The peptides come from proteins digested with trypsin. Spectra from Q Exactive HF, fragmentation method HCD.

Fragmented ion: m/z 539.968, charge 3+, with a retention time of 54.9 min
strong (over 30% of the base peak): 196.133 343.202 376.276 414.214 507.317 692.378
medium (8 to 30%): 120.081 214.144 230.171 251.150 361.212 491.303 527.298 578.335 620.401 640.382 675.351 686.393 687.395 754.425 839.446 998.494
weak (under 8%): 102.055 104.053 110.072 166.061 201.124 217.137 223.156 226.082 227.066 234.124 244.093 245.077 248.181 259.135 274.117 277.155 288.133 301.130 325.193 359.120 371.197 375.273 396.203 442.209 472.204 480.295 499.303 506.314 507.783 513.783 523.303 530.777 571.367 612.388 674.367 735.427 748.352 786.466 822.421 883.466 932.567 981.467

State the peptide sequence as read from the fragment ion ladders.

Since the precursor at m/z 539.968 has charge 3+, its neutral mass is 1616.882 Da.

Series: y; read from: C-terminus; start: water plus a proton (19.018):
y1 376.276: +357.258 = K(+229.16)
y2 507.317: +131.041 = M
y3 620.401: +113.084 = L/I
y4 735.427: +115.026 = D
Gap between the last y ion and the whole peptide (MH+): 882.46 = a stretch that the mass alone does not identify

The b series goes from the N-terminus, and its starting value is a proton (1.007):
b2 251.150: +250.143 = a gap (could be H + L/I, in either order)
b3 414.214: +163.064 = Y
b4 527.298: +113.084 = L/I
b5 640.382: +113.084 = L/I
b6 754.425: +114.043 = N
b7 883.466: +129.041 = E
b8 998.494: +115.028 = D
Delta (MH+ - H2O - last b): 601.38 = a stretch that the mass alone does not identify

Together the steps give <gap 250.143>YLLNEDLMK[TMT6plex], with each open stretch written as its mass. Leu and Ile weigh the same, so both are written L.

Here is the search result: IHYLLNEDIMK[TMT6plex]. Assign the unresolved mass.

250.143 = IH (calculated 250.143)
Total: 1616.880 Da calculated, 1616.882 Da from the precursor.

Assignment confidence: confident, 99%
Peak assignments:
  102.055 imm. E
  104.053 imm. M
  110.072 imm. H
  223.156 a2+
  226.082 internal NE-H2O
  227.066 internal ED-H2O
  230.171 intact tag
  244.093 internal NE
  245.077 internal ED
  251.150 b2+
  277.155 internal YL
  301.130 internal HY
  359.120 internal NED
  376.276 y1+
  396.203 b3-H2O+
  414.214 b3+
  472.204 internal LNED
  499.303 a4+
  507.317 y2+
  527.298 b4+
  612.388 a5+
  620.401 y3+
  640.382 b5+
  735.427 y4+
  754.425 b6+
  883.466 b7+
  981.467 b8-NH3+
  998.494 b8+